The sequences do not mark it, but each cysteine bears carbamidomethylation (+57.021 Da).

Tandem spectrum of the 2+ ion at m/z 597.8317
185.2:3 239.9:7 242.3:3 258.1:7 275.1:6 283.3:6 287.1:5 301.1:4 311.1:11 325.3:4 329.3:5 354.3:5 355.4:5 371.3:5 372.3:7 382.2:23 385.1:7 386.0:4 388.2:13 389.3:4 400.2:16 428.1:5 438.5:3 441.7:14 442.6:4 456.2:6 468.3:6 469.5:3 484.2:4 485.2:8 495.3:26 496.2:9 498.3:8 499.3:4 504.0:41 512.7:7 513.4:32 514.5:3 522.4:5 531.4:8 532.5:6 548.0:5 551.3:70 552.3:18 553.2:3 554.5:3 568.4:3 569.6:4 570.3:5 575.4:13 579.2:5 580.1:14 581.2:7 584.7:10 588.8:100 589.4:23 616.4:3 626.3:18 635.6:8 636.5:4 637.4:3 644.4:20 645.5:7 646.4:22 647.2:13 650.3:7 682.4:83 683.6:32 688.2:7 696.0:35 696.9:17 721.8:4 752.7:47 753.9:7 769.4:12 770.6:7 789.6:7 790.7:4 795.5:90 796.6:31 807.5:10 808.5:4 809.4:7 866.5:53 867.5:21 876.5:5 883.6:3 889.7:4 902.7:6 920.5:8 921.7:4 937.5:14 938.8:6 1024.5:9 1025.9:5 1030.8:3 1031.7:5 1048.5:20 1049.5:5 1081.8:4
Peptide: LGSAALMYLQK
Posterior probability: 0.99
PTMs: none
Elemental formula: C54H91N13O15S
Bonds covered: 9 of 10
Protein's organism: Thermaerobacillus caldiproteolyticus
Peak identities: 275.1 (y2); 311.1 (b4-H2O); 329.3 (b4); 371.3 (y3-NH3); 382.2 (b5-H2O); 388.2 (y3); 389.3 (y3 M+1); 400.2 (b5); 495.3 (b6-H2O); 496.2 (b6-H2O M+1); 504.0 (y9-H2O²⁺); 551.3 (y4); 552.3 (y4 M+1); 588.8 (parent-H2O²⁺); 626.3 (b7-H2O); 644.4 (b7); 645.5 (b7 M+1); 682.4 (y5); 683.6 (y5 M+1); 795.5 (y6); 796.6 (y6 M+1); 807.5 (b8); 808.5 (b8 M+1); 866.5 (y7); 867.5 (y7 M+1); 920.5 (b9); 921.7 (b9 M+1); 937.5 (y8); 1024.5 (y9); 1048.5 (b10); 1049.5 (b10 M+1)

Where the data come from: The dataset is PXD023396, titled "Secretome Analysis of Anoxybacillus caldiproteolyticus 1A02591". The sample originates from Thermaerobacillus caldiproteolyticus. Recorded for this sample: strain: 1A02591; material: culture supernatant (secretome); medium: casein medium (0.3% casein, 0.2% yeast extract, artificial seawater, pH 7.5); time: 12 h growth at 55°C; extract: TCA/acetone precipitated proteins, trypsin digest; genome: JAEILW000000000. The digest was prepared with trypsin. For these measurements the instrument was LTQ Orbitrap Elite and fragmentation was done by CID. Low-resolution MS/MS; allow 0.5 m/z on fragment masses.